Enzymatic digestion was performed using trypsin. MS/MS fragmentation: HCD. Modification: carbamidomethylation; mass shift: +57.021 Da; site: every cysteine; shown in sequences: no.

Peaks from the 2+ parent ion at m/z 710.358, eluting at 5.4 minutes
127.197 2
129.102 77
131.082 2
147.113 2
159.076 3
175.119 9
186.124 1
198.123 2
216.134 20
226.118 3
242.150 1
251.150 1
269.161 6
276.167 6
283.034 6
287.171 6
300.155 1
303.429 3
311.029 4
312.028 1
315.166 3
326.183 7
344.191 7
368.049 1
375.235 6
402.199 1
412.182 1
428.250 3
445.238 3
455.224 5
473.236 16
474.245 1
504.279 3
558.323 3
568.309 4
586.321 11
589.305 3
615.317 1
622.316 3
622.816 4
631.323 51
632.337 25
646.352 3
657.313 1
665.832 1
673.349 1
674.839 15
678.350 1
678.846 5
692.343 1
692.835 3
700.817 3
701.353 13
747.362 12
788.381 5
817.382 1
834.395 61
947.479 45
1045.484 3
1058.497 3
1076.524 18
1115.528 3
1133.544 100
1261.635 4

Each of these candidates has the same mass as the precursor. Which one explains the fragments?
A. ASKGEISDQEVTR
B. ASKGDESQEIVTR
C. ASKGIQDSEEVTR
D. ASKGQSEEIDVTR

ASKGEISDQEVTR, labeled A.

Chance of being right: 0.99
Peak identities: 175.12 y1 +R, 276.17 y2 +T, 375.24 y3 +V, 504.28 y4 +E, 632.34 y5 +Q, 747.36 y6 +D, 834.40 y7 +S, 947.48 y8 +I, 474.25 y8^2, 1076.52 y9 +E, 1133.54 y10 +G, 1261.64 y11 +K, 631.32 y11^2, 674.84 y12^2 +S, 159.08 b2 +AS, 287.17 b3 +K, 344.19 b4 +G, 473.24 b5 +E, 586.32 b6 +I, 673.35 b7 +S, 788.38 b8 +D, 1045.48 b10 +QE, 1115.53 y10-H2O, 622.32 y11-H2O^2, 622.82 y11-NH3^2, 665.83 y12-H2O^2, 269.16 b3-H2O, 326.18 b4-H2O, 455.22 b5-H2O, 568.31 b6-H2O, 131.08 a2, 445.24 a5, 558.32 a6, 701.35 prec-H2O^2, 186.12 int(KG), 198.12 int(SK-H2O), 216.13 int(SK), 300.16 int(GEI), 315.17 int(KGE), 402.20 int(SKGE), 428.25 int(KGEI)